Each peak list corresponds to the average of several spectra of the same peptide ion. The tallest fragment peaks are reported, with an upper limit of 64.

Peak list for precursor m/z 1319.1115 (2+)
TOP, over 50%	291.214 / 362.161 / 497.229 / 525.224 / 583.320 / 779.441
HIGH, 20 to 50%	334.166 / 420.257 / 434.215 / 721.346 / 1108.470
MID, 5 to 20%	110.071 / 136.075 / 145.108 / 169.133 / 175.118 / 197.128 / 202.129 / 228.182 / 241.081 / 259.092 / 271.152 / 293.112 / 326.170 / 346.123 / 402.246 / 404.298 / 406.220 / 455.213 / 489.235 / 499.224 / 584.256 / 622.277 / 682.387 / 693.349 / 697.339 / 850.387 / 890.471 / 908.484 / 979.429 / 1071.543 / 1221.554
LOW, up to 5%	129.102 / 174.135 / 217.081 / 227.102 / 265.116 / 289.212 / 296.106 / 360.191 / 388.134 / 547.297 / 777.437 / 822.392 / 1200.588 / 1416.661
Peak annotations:
y1: 291.214
y2: 420.257
y3: 583.320
y4: 682.387
y5: 779.441
y6: 908.484
y7: 1071.543
y8: 1200.588
y10: 1416.661
b1: 202.129
b2: 362.161
b3: 525.224
b4: 622.277
b5: 721.346
b6: 850.387
b7: 979.429
b8: 1108.470
b9: 1221.554
y2-H2O: 402.246
y6-H2O: 890.471
a1: 174.135
a2: 334.166
a3: 497.229
a5: 693.349
a6: 822.392
internal PV-CO: 169.133
internal PV: 197.128
internal SE: 217.081
internal EP: 227.102
internal EE-H2O: 241.081
internal EE: 259.092
internal EY-CO: 265.116
internal EY: 293.112
internal PVE: 326.170
internal SEE: 346.123
internal YPV: 360.191
internal EEE: 388.134
internal PVEE: 455.213
internal YPVE: 489.235
internal PVEEE: 584.256
internal PVEEEI: 697.339
immonium Y: 136.075
cleaved tag: 145.108
Putative peptide: (+144.10)-GC(+57.02)YPVEEEISEEYEPVYEK(+144.10) [0.99]
Formula: C112[13C]6H173N23[15N]2O41S; Calculated monoisotopic mass: 2636.2084 Da; Share of listed intensity explained: 89%; Backbone bonds with an ion: 17 of 18; Protein match: Adenylosuccinate synthetase (Adss, Q8IDF6); Position in protein: 367-385; Stretches of unproven order: S10-E11

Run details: Biological source: Plasmodium falciparum. Fragmentation was carried out by HCD.